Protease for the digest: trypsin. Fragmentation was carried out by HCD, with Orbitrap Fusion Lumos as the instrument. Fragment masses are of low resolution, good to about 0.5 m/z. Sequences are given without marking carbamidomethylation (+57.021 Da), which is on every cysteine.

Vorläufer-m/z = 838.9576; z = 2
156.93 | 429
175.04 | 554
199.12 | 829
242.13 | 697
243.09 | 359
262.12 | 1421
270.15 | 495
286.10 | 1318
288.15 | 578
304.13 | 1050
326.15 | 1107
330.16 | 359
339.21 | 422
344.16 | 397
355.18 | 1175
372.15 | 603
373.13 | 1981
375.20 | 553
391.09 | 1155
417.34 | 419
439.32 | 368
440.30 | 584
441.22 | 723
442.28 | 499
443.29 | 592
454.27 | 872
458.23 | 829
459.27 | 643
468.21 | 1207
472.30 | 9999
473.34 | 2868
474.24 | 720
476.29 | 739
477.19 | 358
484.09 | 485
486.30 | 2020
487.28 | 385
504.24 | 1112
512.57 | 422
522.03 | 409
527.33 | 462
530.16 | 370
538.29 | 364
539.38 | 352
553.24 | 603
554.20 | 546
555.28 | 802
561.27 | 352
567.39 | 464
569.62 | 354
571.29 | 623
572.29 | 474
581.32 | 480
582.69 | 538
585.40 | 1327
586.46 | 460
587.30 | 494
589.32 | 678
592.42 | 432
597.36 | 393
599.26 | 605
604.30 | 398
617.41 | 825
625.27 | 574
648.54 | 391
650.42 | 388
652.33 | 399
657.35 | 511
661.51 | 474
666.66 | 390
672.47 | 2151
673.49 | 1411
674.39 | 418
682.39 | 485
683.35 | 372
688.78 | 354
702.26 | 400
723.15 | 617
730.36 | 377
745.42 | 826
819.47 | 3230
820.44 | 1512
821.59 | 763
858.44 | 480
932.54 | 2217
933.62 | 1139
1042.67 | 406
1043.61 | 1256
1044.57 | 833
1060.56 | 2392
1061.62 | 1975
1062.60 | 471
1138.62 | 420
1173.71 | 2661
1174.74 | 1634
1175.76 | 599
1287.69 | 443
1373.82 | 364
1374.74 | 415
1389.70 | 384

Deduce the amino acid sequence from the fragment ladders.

Precursor m/z 838.9576 at 2+ works out to 1675.901 Da neutral mass.

y fragments, read from the C-terminus, starting with one water and one proton (19.018):
y2 262.12: +243.10 = a gap (could be D + K/Q, or E + N, or G + W, or R + S, in either order)
y3 375.20: +113.08 = L/I
y4 472.30: +97.10 = P
y5 585.40: +113.10 = L/I
y6 672.47: +87.07 = S
y7 819.47: +147.00 = F
y8 932.54: +113.07 = L/I
y9 1060.56: +128.02 = K/Q
y10 1173.71: +113.15 = L/I
y12 1373.82: +200.11 = a gap (could be A + E, or L/I + S, or T + V, in either order)
From the last y ion to the intact peptide (MH+): 303.09 = a gap (could be F + R, or M(+15.99) + R, in either order)

Starting from a proton (1.007), the b series reads from the N-terminus:
b2 175.04: +174.03 = possibly S + S
b3 304.13: +129.09 = E
b4 391.09: +86.96 = S
b5 504.24: +113.15 = L/I
b6 617.41: +113.17 = L/I
b7 745.42: +128.01 = K/Q
b8 858.44: +113.02 = L/I

That gives <174.03>ESLL(K/Q)LFSLPL<243.10>; these steps do not settle the rest. Leu and Ile weigh the same, so both are written L.

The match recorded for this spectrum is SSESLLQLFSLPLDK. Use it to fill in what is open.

174.03 Da is SS, whose residues add up to 174.064.
243.10 Da is DK, whose residues add up to 243.122.
Its calculated mass is 1675.903 Da, and the precursor gives 1675.901.

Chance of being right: 99%
Fragment ions:
y4	472.30
y7	819.47
y4 isotope	473.34
y10	1173.71
y9	1060.56
y8	932.54
y6	672.47
b5-H2O	486.30
b4-H2O	373.13
y9 isotope	1061.62
y10 isotope	1174.74
y7 isotope	820.44
y2	262.12
y5	585.40
b3-H2O	286.10
y9-NH3	1043.61
b4	391.09
y8 isotope	933.62
b5	504.24
b3	304.13
y4-H2O	454.27
y9-NH3 isotope	1044.57
b7	745.42
b6	617.41
a5	476.29
a6	589.32
b6-H2O	599.26
b2	175.04
y3	375.20
b8	858.44
y5-H2O	567.39
y5 isotope	586.46
y9-H2O	1042.67
b5-H2O isotope	487.28
y12	1373.82